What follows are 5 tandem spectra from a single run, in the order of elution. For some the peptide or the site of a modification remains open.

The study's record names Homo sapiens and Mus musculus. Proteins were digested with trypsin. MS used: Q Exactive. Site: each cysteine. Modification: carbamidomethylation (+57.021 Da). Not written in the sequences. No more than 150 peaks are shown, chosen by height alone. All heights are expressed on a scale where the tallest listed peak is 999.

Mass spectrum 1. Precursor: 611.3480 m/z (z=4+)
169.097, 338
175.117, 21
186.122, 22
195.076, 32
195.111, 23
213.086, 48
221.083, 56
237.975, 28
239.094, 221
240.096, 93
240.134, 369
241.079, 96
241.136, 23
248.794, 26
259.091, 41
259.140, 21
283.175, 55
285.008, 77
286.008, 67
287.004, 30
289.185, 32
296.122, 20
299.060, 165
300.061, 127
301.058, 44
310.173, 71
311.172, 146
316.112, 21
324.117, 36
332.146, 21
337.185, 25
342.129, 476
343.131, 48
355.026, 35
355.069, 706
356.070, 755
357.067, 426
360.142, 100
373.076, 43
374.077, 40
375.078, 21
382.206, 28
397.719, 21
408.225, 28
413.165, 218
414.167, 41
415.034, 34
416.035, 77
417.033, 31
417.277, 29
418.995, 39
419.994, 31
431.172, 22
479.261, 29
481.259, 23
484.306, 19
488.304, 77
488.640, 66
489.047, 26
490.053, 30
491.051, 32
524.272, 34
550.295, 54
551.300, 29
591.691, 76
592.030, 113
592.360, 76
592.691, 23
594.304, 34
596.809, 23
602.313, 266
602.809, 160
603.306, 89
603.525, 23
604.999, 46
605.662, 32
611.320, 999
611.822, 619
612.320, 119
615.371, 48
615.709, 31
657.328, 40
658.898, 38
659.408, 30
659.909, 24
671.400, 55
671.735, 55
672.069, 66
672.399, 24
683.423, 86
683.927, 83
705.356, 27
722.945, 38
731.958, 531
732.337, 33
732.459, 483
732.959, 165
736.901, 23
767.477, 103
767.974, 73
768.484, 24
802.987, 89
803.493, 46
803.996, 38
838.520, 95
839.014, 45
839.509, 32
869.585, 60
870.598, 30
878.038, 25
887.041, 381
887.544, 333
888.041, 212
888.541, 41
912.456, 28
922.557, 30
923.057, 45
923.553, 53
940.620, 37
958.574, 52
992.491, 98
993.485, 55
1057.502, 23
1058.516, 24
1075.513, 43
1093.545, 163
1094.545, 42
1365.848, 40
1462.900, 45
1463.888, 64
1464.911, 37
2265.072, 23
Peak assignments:
175.12 → y1 +R
169.10 → b2 +AP
240.13 → b3 +A
311.17 → b4 +A
408.23 → b5 +P
479.26 → b6 +A
283.18 → a4
241.14 → b3 iso1
Peptide: APAAPAGRARQLRPAGGRVVEGER
Match confidence: moderate, 65%

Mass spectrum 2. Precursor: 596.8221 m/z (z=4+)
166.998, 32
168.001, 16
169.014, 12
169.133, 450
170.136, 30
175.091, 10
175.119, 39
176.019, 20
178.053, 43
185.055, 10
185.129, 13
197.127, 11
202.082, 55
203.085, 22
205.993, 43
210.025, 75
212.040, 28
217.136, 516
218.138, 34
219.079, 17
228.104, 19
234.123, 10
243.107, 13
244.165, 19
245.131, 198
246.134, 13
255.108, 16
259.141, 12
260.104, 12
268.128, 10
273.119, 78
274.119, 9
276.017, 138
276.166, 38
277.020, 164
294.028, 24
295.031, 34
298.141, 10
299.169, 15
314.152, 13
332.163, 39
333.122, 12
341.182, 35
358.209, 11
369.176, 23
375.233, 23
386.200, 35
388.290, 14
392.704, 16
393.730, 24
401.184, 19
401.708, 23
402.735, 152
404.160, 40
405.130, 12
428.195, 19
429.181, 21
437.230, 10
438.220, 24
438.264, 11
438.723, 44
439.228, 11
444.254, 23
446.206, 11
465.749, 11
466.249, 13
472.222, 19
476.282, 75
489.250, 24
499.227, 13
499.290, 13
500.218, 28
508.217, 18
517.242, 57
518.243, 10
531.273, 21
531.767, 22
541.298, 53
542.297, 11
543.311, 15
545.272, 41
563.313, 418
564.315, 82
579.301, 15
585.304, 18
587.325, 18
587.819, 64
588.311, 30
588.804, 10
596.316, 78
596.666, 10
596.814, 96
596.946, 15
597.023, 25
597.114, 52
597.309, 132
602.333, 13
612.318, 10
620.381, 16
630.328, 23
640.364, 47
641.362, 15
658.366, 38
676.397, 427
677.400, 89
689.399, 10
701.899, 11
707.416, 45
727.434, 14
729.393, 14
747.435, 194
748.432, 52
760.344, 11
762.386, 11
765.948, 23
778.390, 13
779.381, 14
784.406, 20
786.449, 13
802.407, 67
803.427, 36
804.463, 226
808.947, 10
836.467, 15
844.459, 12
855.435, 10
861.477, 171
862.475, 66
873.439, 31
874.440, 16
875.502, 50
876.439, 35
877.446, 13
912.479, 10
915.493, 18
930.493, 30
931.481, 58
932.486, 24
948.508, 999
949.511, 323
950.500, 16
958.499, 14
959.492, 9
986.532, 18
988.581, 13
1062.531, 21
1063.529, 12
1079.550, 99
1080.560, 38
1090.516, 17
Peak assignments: nothing assigned
Peptide: unassigned

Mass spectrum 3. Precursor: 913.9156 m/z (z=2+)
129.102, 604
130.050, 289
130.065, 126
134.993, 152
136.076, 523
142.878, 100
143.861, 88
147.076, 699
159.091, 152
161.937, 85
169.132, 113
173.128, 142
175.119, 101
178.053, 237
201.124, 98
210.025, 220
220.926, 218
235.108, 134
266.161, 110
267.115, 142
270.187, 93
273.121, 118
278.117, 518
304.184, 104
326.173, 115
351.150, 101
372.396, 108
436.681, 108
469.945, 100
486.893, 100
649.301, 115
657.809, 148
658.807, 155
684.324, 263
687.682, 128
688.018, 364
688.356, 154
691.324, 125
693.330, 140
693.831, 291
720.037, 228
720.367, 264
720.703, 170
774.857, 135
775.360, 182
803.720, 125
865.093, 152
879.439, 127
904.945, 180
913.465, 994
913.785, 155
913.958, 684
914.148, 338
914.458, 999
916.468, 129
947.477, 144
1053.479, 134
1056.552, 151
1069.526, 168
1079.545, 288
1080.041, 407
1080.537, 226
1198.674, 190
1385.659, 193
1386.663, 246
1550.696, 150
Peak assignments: nothing assigned
Peptide: unidentified

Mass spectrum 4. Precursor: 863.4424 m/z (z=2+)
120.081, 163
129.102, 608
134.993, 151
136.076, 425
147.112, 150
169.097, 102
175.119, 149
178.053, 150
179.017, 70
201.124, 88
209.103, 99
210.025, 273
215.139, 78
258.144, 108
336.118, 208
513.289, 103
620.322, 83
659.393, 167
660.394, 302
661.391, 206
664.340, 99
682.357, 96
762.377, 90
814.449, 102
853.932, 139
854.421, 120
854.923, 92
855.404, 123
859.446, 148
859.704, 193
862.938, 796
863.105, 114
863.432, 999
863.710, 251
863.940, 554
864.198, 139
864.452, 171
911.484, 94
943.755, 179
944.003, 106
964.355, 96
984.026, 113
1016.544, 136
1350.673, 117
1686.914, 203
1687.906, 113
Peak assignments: nothing assigned
Peptide: not identified

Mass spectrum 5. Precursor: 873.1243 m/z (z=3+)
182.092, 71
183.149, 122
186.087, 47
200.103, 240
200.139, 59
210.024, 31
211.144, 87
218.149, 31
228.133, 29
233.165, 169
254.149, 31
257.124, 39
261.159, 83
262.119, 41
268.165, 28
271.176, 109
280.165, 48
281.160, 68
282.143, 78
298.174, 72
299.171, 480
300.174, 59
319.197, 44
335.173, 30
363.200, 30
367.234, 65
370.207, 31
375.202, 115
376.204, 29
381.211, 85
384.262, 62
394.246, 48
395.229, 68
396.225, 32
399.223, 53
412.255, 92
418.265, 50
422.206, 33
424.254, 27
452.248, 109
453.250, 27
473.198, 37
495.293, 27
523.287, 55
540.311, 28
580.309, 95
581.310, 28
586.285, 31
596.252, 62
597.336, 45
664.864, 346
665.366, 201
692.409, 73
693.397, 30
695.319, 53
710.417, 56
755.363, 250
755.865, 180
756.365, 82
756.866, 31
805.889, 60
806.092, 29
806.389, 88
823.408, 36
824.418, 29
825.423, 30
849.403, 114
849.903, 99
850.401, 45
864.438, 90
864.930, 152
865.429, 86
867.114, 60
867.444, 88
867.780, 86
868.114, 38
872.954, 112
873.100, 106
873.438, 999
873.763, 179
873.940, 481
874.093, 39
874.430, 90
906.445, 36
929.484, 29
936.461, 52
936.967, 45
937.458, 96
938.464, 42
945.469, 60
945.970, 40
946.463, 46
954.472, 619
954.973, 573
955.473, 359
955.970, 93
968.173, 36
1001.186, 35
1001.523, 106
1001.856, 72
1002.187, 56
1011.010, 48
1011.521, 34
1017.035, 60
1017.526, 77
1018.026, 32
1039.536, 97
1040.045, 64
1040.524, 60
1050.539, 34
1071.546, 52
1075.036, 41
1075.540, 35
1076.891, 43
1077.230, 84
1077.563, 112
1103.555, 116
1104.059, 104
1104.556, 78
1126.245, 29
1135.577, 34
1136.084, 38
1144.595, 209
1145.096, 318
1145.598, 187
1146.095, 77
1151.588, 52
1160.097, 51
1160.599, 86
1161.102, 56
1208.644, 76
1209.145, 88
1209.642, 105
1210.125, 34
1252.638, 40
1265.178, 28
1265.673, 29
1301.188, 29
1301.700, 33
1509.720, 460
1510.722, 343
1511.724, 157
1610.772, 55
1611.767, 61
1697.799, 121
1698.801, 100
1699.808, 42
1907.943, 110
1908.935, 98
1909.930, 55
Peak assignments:
1011.01 → y18++
1039.54 → y19++ +G
1075.04 → y20++ +A
1160.10 → y22++ +VA
186.09 → b2 +QG
299.17 → b3 +L
540.31 → b6 +VAA
597.34 → b7 +G
298.17 → y3-NH3
1151.59 → y22-NH3++
281.16 → b3-H2O
282.14 → b3-NH3
381.21 → b4-NH3
452.25 → b5-NH3
523.29 → b6-NH3
580.31 → b7-NH3
1050.54 → b21-NH3++
271.18 → a3
867.11 → precursor-H2O+++
200.10 → internal AAG
399.22 → internal SLTP
300.17 → b3 iso1
453.25 → b5-NH3 iso1
581.31 → b7-NH3 iso1
867.44 → precursor-H2O+++ iso1
867.78 → precursor-H2O+++ iso2
868.11 → precursor-H2O+++ iso3
1040.05 → y19++ iso1
1075.54 → y20++ iso1
1160.60 → y22++ iso1
1161.10 → y22++ iso2
Peptide: QGLVAAGKQSSRTFSLTPEASWAPK
Match confidence: very low, 15%
Lower-ranked matches: GQLVAAGKQSSRTFSLTPEASWAPK (very low, 15%)
The order of two neighbouring residues is in doubt.